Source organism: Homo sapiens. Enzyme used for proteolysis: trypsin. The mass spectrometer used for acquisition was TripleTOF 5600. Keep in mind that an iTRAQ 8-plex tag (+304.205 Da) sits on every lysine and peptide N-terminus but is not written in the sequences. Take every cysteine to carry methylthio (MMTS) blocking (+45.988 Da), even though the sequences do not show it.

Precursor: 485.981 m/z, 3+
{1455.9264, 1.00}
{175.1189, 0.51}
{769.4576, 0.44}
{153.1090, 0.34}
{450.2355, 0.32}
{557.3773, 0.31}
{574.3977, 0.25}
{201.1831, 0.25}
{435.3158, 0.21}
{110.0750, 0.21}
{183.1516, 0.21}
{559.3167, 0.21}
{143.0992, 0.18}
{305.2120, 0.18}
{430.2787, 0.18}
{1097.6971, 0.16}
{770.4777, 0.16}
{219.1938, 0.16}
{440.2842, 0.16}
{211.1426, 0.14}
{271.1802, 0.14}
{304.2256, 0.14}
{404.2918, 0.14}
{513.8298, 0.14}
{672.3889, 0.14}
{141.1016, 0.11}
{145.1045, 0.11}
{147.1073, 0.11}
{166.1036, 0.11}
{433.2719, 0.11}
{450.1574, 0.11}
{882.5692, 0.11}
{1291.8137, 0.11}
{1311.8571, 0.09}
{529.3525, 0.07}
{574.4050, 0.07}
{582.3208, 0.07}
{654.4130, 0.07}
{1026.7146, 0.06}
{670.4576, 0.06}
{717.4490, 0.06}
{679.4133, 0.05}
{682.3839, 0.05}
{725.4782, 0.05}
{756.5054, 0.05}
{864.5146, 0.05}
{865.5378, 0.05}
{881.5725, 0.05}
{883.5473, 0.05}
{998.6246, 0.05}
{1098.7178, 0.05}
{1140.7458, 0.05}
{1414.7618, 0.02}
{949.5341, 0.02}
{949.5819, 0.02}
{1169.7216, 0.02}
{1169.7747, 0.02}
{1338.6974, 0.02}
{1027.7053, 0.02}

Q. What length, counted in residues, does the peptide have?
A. Number of residues: 10.

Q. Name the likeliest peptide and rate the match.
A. LRLPLEAALR [99%]

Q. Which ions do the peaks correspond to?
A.
175.1189,y1
271.1802,y2-NH3
305.2120,whole tag
430.2787,y4
513.8298,b6^2
557.3773,b2-NH3
559.3167,y5
574.3977,b2
670.4576,b3-NH3
769.4576,y7
1097.6971,b7
1455.9264,precursor

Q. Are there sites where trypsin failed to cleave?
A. The enzyme failed to cut after R2, giving a count of 1.

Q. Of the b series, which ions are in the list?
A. b2, b6 and b7.

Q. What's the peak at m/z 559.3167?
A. m/z 559.3167, ion y5, the last 5 residues (EAALR), charge 1+.

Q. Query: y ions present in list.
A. y1, y4, y5 and y7.